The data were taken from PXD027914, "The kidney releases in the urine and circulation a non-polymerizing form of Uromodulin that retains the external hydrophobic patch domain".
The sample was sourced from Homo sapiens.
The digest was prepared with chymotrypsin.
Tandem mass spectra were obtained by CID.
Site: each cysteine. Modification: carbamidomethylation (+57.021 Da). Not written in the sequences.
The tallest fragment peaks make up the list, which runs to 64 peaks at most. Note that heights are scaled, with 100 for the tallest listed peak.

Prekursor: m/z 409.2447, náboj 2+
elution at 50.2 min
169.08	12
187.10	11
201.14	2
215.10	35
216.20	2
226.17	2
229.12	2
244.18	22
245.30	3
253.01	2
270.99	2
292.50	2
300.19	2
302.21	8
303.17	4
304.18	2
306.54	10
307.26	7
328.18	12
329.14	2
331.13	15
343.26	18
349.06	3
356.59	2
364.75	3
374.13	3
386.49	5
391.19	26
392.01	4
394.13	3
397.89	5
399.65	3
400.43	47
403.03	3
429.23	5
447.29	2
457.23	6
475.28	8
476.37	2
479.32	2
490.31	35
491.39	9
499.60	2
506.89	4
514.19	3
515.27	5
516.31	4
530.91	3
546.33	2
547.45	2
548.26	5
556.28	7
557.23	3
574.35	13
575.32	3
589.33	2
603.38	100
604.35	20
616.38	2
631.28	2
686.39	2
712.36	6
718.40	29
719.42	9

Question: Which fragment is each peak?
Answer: 603.38 [y5], 718.40 [y6], 215.10 [b2], 328.18 [b3], 457.23 [b4-H2O], 187.10 [a2], 300.19 [a3], 719.42 [y6 13C]

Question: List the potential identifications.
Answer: VDLFVPK 90%